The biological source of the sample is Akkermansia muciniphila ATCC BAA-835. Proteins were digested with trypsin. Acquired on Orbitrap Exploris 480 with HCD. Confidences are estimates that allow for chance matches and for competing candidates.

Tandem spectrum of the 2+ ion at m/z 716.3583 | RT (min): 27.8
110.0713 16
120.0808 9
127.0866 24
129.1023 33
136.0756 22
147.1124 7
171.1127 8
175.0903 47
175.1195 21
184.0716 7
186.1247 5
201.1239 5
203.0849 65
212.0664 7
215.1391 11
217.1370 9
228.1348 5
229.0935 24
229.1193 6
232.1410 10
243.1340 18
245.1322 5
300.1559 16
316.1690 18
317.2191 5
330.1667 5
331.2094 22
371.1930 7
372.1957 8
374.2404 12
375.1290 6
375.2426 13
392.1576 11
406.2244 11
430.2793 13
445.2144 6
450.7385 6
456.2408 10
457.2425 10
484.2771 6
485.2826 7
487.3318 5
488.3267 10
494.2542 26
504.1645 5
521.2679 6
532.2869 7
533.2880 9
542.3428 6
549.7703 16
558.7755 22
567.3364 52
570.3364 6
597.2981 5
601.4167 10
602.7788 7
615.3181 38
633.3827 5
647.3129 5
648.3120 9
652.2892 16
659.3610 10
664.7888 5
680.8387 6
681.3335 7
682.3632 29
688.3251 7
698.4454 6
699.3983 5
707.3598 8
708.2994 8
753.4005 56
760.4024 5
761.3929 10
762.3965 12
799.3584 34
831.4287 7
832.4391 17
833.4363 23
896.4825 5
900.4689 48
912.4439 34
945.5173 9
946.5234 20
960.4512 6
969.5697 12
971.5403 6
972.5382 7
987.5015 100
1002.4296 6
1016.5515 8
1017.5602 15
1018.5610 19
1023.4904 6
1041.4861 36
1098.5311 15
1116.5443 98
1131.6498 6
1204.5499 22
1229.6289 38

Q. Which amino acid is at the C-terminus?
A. R = arginine.

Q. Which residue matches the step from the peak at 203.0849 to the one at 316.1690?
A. Difference 113.0841, in line with leucine or isoleucine (L/I) (residue mass 113.0841).

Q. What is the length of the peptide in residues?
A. The peptide has 13 residues.

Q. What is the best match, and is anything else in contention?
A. AMIESFADHVGVR (near certain, 99%)

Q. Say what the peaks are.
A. 110.0713 H immonium, 120.0808 F immonium, 175.0903 a2, 175.1195 y1, 203.0849 b2, 215.1391 internal IE-CO, 217.1370 internal MI-CO, 243.1340 internal IE, 245.1322 internal MI, 316.1690 b3, 330.1667 internal IES, 331.2094 y3, 430.2793 y4, 445.2144 b4, 450.7385 y8++, 494.2542 y9++, 549.7703 y10-H2O++, 558.7755 y10++, 567.3364 y5, 615.3181 y11++, 680.8387 y12++, 682.3632 y6, 753.4005 y7, 900.4689 y8, 987.5015 y9, 1002.4296 b9, 1098.5311 y10-H2O, 1116.5443 y10, 1229.6289 y11
Further peaks fit a co-eluting peptide: NNYELFMDKCR (2+, m/z 716.82): 229.0935 b2, 392.1576 b3, 406.2244 y3, 652.2892 y5, 799.3584 y6, 912.4439 y7, 1041.4861 y8, 1204.5499 y9